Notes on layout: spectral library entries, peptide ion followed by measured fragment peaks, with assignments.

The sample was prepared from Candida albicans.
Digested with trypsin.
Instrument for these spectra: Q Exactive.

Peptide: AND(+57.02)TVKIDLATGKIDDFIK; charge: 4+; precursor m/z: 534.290
BEGIN PEAKS
mass=147.113;height=336 y1
mass=169.061;height=163 b2-NH3
mass=173.129;height=112 TV-CO internal
mass=186.087;height=193 b2
mass=186.124;height=154 GK internal
mass=193.097;height=96
mass=201.123;height=189 TV internal
mass=229.118;height=146 ID internal
mass=233.165;height=82
mass=256.093;height=108 D(+57.02)T-H2O internal
mass=260.197;height=168 y2
mass=274.102;height=98 D(+57.02)T internal
mass=287.099;height=117 ND(+57.02) internal
mass=355.161;height=109
mass=357.213;height=110 KID internal
mass=358.134;height=77 b3
mass=370.135;height=71
mass=378.130;height=117 DDF internal
mass=407.265;height=321 y3
mass=424.145;height=147
mass=442.157;height=90 b4-NH3
mass=455.335;height=70
mass=463.216;height=69
mass=491.214;height=133 IDDF internal
mass=522.292;height=247 y4
mass=523.217;height=73
mass=529.266;height=69
mass=630.306;height=118
mass=637.319;height=398 y5
mass=676.331;height=74
mass=699.409;height=96
mass=729.377;height=192
mass=732.390;height=83 y6-H2O
mass=750.403;height=784 y6
mass=777.376;height=176
mass=826.390;height=80
mass=843.435;height=111
mass=848.412;height=100
mass=878.499;height=245 y7
mass=890.469;height=82
mass=897.428;height=165 b8-NH3
mass=914.465;height=87 b8
mass=922.495;height=72
mass=935.519;height=795 y8
mass=961.492;height=91
mass=973.422;height=88
mass=1036.567;height=999 y9
mass=1089.600;height=158 y10-H2O
mass=1107.605;height=694 y10
mass=1220.674;height=340
mass=1317.694;height=166 y12-H2O
mass=1335.718;height=553 y12
mass=1430.802;height=133
mass=1448.798;height=346 y13
mass=1505.821;height=106
mass=1524.802;height=85
mass=1542.807;height=190
mass=1559.866;height=76 y14-NH3
mass=1576.882;height=390 y14
mass=1638.846;height=69
mass=1931.046;height=231 y17-H2O
mass=1949.061;height=391 y17
mass=2046.091;height=206 y18-NH3
mass=2063.098;height=215 y18
END PEAKS
Reliability: strong

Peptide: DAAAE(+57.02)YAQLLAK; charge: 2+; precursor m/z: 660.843
BEGIN PEAKS
mass=102.055;height=101
mass=110.072;height=146
mass=115.087;height=97 AA-CO internal
mass=120.081;height=306
mass=129.102;height=516 y1-H2O
mass=130.086;height=176 y1-NH3
mass=136.076;height=705 imm. Y
mass=141.066;height=83
mass=143.082;height=103 AA internal
mass=143.118;height=83
mass=147.113;height=221 y1
mass=155.082;height=74
mass=157.134;height=157 LA-CO internal
mass=159.077;height=817 a2
mass=167.093;height=54
mass=173.129;height=76
mass=175.119;height=131
mass=185.129;height=136 LA internal
mass=185.165;height=52
mass=187.071;height=958 b2
mass=187.145;height=53
mass=199.181;height=70
mass=200.140;height=59 y2-H2O
mass=201.124;height=233 y2-NH3
mass=204.135;height=52
mass=207.113;height=156 YA-CO internal
mass=213.087;height=128
mass=218.150;height=257 y2
mass=230.113;height=168 a3
mass=235.109;height=54 YA internal
mass=240.098;height=88 b3-H2O
mass=258.109;height=999 b3
mass=313.186;height=114 AQL internal
mass=329.145;height=271 b4
mass=331.233;height=158 y3
mass=363.167;height=187 YAQ internal
mass=399.153;height=54
mass=399.200;height=83
mass=421.172;height=73 AE(+57.02)Y internal
mass=444.316;height=190 y4
mass=472.323;height=180
mass=476.253;height=81 YAQL internal
mass=515.207;height=51 b5
mass=555.352;height=67 y5-NH3
mass=572.377;height=120 y5
mass=589.330;height=73
mass=643.414;height=438 y6
mass=654.680;height=56
mass=676.306;height=90
mass=767.383;height=61
mass=776.397;height=61
mass=789.391;height=113
mass=806.478;height=743 y7
mass=808.473;height=68
mass=869.387;height=58
mass=902.463;height=102
mass=917.504;height=124
mass=992.541;height=368 y8
mass=1063.576;height=298 y9
mass=1134.610;height=56 y10
mass=1316.721;height=144
mass=1588.831;height=313
mass=1782.911;height=205
mass=1808.802;height=147
END PEAKS
Reliability: strong

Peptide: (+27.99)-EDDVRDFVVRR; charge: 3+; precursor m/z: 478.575
BEGIN PEAKS
mass=102.056;height=41 imm. E
mass=110.072;height=63
mass=112.087;height=28 imm. R-NH3
mass=113.035;height=21
mass=115.087;height=29
mass=120.081;height=178 imm. F
mass=129.102;height=154
mass=130.086;height=42
mass=136.076;height=160
mass=143.118;height=85
mass=147.113;height=51
mass=150.066;height=54
mass=157.134;height=18
mass=168.077;height=185
mass=175.119;height=107 y1
mass=178.061;height=98
mass=185.129;height=19
mass=187.108;height=42
mass=196.072;height=52
mass=197.129;height=19
mass=201.123;height=21
mass=226.119;height=17
mass=231.113;height=25
mass=234.144;height=20
mass=249.123;height=33
mass=249.160;height=31
mass=291.144;height=20
mass=313.186;height=47
mass=317.175;height=21
mass=335.193;height=31
mass=338.674;height=56
mass=371.201;height=19 DVR internal
mass=413.261;height=50 y3-NH3
mass=430.287;height=25 y3
mass=437.254;height=19
mass=448.262;height=34
mass=451.229;height=25
mass=466.260;height=21
mass=509.281;height=17
mass=561.336;height=18
mass=579.282;height=40
mass=618.360;height=48
mass=630.322;height=27 y10-NH3++
mass=646.378;height=30
mass=647.373;height=113
mass=654.808;height=17
mass=676.341;height=63
mass=676.425;height=290 y5
mass=722.435;height=72
mass=727.404;height=17
mass=745.441;height=39
mass=758.293;height=107 b6
mass=760.453;height=141
mass=905.361;height=26 b7
mass=946.517;height=42
mass=1029.595;height=83 y8-NH3
mass=1046.621;height=357 y8
mass=1144.619;height=54 y9-NH3
mass=1161.641;height=75 y9
mass=1216.690;height=17
mass=1276.669;height=68 y10
mass=1277.602;height=53
mass=1415.695;height=58
mass=1433.711;height=999 parent
END PEAKS
Reliability: strong